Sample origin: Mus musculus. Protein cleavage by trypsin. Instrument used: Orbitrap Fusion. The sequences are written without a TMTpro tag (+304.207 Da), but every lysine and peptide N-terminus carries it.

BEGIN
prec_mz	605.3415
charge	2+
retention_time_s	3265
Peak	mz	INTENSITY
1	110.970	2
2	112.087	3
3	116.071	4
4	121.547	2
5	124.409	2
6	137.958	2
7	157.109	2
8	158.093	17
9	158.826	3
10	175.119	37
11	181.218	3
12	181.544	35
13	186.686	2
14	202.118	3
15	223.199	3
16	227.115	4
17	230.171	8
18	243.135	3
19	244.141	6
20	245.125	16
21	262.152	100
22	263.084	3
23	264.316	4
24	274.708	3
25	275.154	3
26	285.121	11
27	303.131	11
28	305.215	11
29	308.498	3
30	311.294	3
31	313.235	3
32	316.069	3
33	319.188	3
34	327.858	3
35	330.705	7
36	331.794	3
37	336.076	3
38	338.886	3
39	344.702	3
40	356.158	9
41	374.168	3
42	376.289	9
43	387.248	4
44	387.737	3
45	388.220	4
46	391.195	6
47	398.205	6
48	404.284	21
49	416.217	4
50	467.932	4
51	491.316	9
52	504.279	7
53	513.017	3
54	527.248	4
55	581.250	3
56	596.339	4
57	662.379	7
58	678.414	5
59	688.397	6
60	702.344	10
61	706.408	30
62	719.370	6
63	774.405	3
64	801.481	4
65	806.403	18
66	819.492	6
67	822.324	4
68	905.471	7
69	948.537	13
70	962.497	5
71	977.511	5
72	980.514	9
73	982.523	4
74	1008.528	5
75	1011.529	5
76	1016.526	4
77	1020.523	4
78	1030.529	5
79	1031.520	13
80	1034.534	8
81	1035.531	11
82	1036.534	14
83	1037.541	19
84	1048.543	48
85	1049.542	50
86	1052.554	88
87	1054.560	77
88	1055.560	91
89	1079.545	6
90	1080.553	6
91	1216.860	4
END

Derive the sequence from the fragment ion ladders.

The precursor ion at m/z 605.3415 carries charge 2+, so its neutral mass is 1208.668 Da.

y ions, from the C-terminus, starting at water plus a proton (19.018):
y1 175.119: +156.101 = R
y2 262.152: +87.033 = S
y3 391.195: +129.043 = E
y4 504.279: +113.084 = L/I
y6 719.370: +215.091 = maybe N + T, or Q + S; order not shown
y7 806.403: +87.033 = S
Step from the last y ion to MH+: 403.27 = V with the terminal +304.21

In the b series, reading runs from the N-terminus and begins at a proton (1.007):
b1 404.284: +403.277 = V with the terminal +304.21
b2 491.316: +87.032 = S
b4 706.408: +215.092 = maybe N + T, or Q + S; order not shown
b5 819.492: +113.084 = L/I
b6 948.537: +129.045 = E
(MH+ - H2O) less the final b ion: 243.13 = maybe R + S; order not shown

Putting the steps together: VS<215.092>LESR. This is not a full sequence. L is written for L/I.

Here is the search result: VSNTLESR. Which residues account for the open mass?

215.092 Da is NT, whose residues add up to 215.091.
The peptide's calculated mass is 1208.669 Da.

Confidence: confident
Fragment ions:
m/z 112.087: imm. R-NH3
m/z 157.109: y1-H2O
m/z 158.093: y1-NH3
m/z 175.119: y1
m/z 244.141: y2-H2O
m/z 245.125: y2-NH3
m/z 262.152: y2
m/z 285.121: SNT-H2O internal
m/z 303.131: SNT internal
m/z 305.215: tag ion
m/z 374.168: y3-NH3
m/z 376.289: a1
m/z 391.195: y3
m/z 404.284: b1
m/z 416.217: SNTL internal
m/z 491.316: b2
m/z 504.279: y4
m/z 596.339: prec-H2O²⁺
m/z 678.414: a4
m/z 688.397: b4-H2O
m/z 702.344: y6-NH3
m/z 706.408: b4
m/z 719.370: y6
m/z 801.481: b5-H2O
m/z 806.403: y7
m/z 819.492: b5
m/z 948.537: b6